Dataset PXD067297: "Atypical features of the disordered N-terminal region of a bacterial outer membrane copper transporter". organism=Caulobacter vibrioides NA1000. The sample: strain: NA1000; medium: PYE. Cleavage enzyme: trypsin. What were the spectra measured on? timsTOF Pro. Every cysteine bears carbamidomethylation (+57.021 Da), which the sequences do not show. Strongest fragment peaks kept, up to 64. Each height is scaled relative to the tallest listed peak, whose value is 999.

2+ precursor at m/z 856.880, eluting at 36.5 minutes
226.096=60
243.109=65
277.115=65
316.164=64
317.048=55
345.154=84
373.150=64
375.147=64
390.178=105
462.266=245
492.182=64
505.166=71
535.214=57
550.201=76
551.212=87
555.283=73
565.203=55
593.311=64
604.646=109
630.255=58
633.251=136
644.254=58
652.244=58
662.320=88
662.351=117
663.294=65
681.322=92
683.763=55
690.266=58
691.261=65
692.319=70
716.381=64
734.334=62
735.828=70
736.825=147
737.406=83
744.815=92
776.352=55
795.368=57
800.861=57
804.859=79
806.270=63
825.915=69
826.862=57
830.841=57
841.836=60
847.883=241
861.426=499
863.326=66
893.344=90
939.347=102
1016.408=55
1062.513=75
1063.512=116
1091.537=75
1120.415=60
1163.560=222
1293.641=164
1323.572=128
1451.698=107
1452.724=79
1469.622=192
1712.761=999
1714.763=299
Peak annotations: y(4) = 462.27 | y(6) +AE = 662.35 | y(10) = 1062.51 | y(11) +T = 1163.56 | y(12) +C = 1323.57 | y(13) 2+ +F = 735.83 | b(3) +NGA = 243.11 | b(4) +F = 390.18 | b(5) +C = 550.20 | b(4)-NH3 = 373.15 | b(6)-H2O = 633.25 | b(7)-H2O = 690.27 | b(7)-NH3 = 691.26 | b(8)-NH3 = 806.27 | precursor-H2O 2+ = 847.88 | precursor = 1712.76
Best match: NGAFCTGDDLAESLSR, 90%
Chemical formula: C69H109N21O28S
Share of listed intensity explained: 39%
Cleavages seen: 6 of 15
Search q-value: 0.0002
Source protein: Enoyl-CoA hydratase/isomerase (CCNA_03180, A0A0H3CBM9)
Organism: Caulobacter vibrioides